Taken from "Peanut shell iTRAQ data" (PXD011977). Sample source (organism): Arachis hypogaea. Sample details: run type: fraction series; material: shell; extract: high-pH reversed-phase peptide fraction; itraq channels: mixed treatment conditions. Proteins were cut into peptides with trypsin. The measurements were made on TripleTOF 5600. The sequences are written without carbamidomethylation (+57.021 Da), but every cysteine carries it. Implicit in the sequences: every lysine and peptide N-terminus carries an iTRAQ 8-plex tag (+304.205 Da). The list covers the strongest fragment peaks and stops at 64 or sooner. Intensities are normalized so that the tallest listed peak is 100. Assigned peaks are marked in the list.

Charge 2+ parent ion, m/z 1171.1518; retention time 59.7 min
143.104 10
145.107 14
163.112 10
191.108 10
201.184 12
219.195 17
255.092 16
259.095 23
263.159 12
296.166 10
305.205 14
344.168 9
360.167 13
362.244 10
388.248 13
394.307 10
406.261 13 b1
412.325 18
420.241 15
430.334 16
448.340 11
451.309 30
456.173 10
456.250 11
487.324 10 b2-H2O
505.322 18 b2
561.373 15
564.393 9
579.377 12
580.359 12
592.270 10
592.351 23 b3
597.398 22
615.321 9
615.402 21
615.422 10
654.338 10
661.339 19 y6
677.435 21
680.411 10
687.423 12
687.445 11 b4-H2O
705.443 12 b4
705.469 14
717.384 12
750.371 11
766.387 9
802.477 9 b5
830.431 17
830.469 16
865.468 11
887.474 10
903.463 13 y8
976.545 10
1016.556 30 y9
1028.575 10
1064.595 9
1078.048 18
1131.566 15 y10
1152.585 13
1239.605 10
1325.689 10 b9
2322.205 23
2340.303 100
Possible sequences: {"TVSLPFNFDILEWAAGTR": 0.90}
Calculated monoisotopic mass: 2340.2421 Da; Share of listed intensity explained: 19%; Bond coverage: 9 of 17; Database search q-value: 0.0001; Residues the ladder does not order: F6-F8, L11-E12, W13-R18